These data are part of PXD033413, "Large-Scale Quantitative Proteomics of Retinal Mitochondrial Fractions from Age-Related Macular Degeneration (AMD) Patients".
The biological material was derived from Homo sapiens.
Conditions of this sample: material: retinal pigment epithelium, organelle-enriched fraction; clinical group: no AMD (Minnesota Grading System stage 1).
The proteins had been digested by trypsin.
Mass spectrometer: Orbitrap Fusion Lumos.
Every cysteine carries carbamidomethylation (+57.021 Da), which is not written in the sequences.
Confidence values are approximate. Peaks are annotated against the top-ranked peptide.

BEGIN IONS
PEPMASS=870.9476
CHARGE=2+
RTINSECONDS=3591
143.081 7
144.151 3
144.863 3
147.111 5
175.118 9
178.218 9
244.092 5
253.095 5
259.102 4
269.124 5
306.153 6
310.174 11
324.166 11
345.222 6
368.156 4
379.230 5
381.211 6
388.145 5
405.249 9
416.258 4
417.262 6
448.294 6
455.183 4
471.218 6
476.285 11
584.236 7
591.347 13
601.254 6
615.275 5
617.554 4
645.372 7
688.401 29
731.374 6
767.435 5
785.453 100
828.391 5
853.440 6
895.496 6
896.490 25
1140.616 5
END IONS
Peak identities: 143.081 [b2]; 147.111 [y1]; 244.092 [int. NE]; 259.102 [int. SGN]; 310.174 [y2]; 379.230 [int. PPLA]; 381.211 [y3]; 388.145 [int. SGNE]; 405.249 [int. PPPL]; 455.183 [b6-NH3]; 471.218 [int. NENI]; 476.285 [y4-H2O]; 591.347 [y5]; 601.254 [b7]; 688.401 [y6]; 785.453 [y7]; 896.490 [y8-NH3]
Ranked matches:
1. AAASGNENIQPPPLAYK [99%]
Modifications: none
Molecular formula: C77H121N21O25
Intensity explained: 65%
Protein match: Rab3 GTPase-activating protein non-catalytic subunit (RAB3GAP2, Q9H2M9)
Location: 238-254
Protein's organism: Homo sapiens
Neutral mass: 1739.881 Da
Residues the ladder does not order: A3-E7, N8-Q10, P13-L14